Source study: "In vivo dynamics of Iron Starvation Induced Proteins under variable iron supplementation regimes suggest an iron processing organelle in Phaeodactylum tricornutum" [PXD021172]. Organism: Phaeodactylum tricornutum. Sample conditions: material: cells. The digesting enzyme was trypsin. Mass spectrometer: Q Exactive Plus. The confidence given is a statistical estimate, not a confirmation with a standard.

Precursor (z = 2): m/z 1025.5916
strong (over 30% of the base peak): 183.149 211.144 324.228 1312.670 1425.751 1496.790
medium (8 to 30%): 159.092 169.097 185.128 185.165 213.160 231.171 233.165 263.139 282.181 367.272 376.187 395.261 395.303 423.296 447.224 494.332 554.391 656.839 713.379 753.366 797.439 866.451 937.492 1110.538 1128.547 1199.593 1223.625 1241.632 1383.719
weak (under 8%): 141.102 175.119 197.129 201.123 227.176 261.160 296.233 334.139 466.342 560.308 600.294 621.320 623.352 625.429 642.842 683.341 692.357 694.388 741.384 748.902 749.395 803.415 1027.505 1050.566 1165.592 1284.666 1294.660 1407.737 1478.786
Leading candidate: IFDALGWSHTLALAPLLVL (confident, 99%)
Mods: none
Monoisotopic mass: 2049.1663 Da
Precursor error: +1.2 ppm
Backbone bonds with an ion: 12 of 18
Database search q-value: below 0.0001
Organism: Phaeodactylum tricornutum
Neutral mass: 2049.169 Da
Peaks accounted for:
324.23: int(PLL)
1496.79: b14
1312.67: b12
1425.75: b13
282.18: int(LAP)
423.30: int(PLLV)
213.16: y2-H2O
656.84: b12(2+)
1241.63: b11
554.39: y5
1128.55: b10
447.22: b4
159.09: imm W
376.19: b3
231.17: y2
1223.63: b11-H2O
713.38: b13(2+)
233.17: a2
1110.54: b10-H2O
1027.51: b9
560.31: b5
1294.66: b12-H2O
1478.79: b14-H2O
1284.67: a12
625.43: y6
803.42: b7
334.14: int(FDA)
621.32: b11(2+)
261.16: b2
1407.74: b13-H2O
748.90: b14(2+)